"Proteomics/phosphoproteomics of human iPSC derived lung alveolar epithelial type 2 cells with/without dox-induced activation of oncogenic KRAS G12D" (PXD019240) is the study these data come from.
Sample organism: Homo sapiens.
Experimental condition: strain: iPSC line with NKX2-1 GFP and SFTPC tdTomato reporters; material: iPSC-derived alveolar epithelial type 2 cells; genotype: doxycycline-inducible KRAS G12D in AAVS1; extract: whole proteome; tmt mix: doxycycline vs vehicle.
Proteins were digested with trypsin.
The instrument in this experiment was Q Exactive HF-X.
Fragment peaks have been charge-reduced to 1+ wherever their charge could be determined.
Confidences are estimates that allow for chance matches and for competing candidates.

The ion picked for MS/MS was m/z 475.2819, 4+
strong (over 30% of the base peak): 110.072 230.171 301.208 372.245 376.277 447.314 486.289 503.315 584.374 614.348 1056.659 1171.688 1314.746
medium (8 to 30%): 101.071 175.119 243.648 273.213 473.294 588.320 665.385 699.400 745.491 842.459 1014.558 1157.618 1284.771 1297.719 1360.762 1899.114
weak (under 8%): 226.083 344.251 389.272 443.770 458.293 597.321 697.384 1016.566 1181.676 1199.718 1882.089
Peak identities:
| m/z | ion |
|---|---|
| 101.071 | Imm-Q |
| 110.072 | Imm-H |
| 230.171 | intact tag |
| 273.213 | a1 |
| 301.208 | b1 |
| 344.251 | a2 |
| 372.245 | b2 |
| 376.277 | y1 |
| 447.314 | y2 |
| 458.293 | a3 |
| 473.294 | internal DK[+229.1629] |
| 486.289 | b3 |
| 584.374 | y3 |
| 588.320 | internal DK[+229.1629]D |
| 597.321 | b4-NH3 |
| 614.348 | b4 |
| 699.400 | y4 |
| 842.459 | b6 |
| 1056.659 | y5 |
| 1171.688 | y6 |
| 1199.718 | b7 |
| 1284.771 | y7 |
| 1297.719 | b8-NH3 |
| 1314.746 | b8 |
Interpretation: [+229.1629]-AANQLDK[+229.1629]DHAK[+229.1629]
Conf.: 0.99
Molecular formula: C74[13C]12H143N20[15N]3O24 | Calculated monoisotopic mass: 1897.0990 Da | Mass error: -0.3 ppm | Explained intensity: 82% | Cleavages seen: 10 of 10 | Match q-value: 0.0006 | Protein's organism: Homo sapiens | Neutral mass: 1897.098 Da | Residues whose order the peaks leave open: none